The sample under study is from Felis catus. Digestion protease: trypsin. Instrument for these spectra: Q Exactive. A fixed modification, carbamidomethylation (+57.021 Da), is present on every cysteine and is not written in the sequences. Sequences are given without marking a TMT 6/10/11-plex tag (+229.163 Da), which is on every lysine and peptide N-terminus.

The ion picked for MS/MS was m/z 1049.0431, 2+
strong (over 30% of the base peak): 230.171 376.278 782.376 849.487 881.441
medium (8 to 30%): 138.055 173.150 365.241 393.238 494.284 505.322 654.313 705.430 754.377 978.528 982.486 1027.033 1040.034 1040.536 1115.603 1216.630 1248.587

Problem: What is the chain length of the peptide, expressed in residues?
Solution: The peptide is 14 residues long.

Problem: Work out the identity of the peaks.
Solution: 376.278 (y1); 505.322 (y2); 705.430 (y4); 849.487 (y6); 978.528 (y7); 1115.603 (y8); 1216.630 (y9); 393.238 (b1); 494.284 (b2); 654.313 (b3); 782.376 (b4); 881.441 (b5); 982.486 (b6); 1248.587 (b8); 365.241 (a1); 754.377 (a4); 1040.034 (prec-H2O++); 1040.536 (prec-NH3++); 230.171 (tag ion)

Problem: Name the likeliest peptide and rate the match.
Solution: YTCQVTHEGSTVEK
Match confidence: firm, 99%
Lower-ranked matches: none